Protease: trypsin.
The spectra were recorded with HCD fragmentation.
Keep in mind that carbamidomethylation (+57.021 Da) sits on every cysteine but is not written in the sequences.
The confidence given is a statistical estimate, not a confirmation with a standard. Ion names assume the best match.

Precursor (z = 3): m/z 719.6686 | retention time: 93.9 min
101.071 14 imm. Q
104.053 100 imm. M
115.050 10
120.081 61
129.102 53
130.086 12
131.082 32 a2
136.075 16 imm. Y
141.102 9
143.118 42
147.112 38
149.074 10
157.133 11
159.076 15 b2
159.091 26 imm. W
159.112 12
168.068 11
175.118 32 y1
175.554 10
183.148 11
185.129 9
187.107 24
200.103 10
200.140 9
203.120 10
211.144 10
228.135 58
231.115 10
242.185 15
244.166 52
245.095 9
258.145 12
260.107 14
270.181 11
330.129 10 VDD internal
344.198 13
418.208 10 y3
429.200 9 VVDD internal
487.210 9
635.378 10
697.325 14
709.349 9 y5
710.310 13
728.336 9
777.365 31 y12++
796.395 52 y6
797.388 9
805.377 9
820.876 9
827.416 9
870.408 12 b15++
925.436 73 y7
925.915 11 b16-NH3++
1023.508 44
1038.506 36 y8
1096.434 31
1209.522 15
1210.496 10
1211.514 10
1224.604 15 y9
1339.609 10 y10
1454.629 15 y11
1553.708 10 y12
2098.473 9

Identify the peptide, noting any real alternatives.
SAMQSVVDDWIESYKQDR
Match probability: 99%

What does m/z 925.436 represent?
The ion at m/z 925.436 is y7, corresponding to the last 7 residues (ESYKQDR), charge 1+.

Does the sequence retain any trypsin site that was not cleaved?
1 in total, after K15.

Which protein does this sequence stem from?
Cohesin subunit SA-1 (STAG1, Q8WVM7), residues 96 to 113.

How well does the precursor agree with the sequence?
Error in ppm: -0.2 (calculated m/z 719.6688).